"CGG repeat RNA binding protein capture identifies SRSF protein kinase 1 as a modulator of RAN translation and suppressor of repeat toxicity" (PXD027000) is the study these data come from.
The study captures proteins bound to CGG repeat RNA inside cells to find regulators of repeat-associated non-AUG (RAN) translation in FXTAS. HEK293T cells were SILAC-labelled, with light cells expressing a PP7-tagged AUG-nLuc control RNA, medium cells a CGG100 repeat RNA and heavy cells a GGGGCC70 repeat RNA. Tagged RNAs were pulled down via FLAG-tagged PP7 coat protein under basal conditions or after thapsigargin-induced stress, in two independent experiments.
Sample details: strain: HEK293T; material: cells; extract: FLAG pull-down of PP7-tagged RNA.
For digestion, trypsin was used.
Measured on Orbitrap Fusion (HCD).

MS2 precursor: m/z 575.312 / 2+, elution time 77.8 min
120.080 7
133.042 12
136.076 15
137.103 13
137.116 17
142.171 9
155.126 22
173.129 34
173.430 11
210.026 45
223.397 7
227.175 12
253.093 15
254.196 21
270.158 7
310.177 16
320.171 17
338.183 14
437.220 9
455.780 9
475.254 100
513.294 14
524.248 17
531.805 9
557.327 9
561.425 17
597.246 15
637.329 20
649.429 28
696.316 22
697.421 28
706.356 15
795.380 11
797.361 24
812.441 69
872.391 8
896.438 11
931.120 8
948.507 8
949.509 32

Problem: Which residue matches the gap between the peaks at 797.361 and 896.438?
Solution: The interval measures 99.077 and matches valine (V), residue mass 99.068.

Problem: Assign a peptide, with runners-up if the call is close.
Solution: SLHDALC(cam)VVK(+8) (near certain)

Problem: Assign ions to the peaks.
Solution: 155.126 [y1] | 254.196 [y2] | 513.294 [y4] | 697.421 [y6] | 812.441 [y7] | 949.509 [y8] | 475.254 [y8(2+)] | 531.805 [y9(2+)] | 338.183 [b3] | 524.248 [b5] | 637.329 [b6] | 797.361 [b7] | 896.438 [b8] | 137.116 [y1-18] | 320.171 [b3-18] | 173.129 [a2] | 253.093 [int HD] | 133.042 [imm(C(cam))]

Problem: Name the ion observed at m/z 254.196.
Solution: At m/z 254.196 the ion is y2, which denotes the last 2 residues (VK), charge 1+.

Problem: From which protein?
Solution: T-complex protein 1 subunit alpha (TCP1, P17987), residues 391 to 400.

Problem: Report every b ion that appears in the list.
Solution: b3, b5, b6, b7 and b8.

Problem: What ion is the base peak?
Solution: m/z 475.254, ion y8(2+), the last 8 residues (HDALCVVK), charge 2+.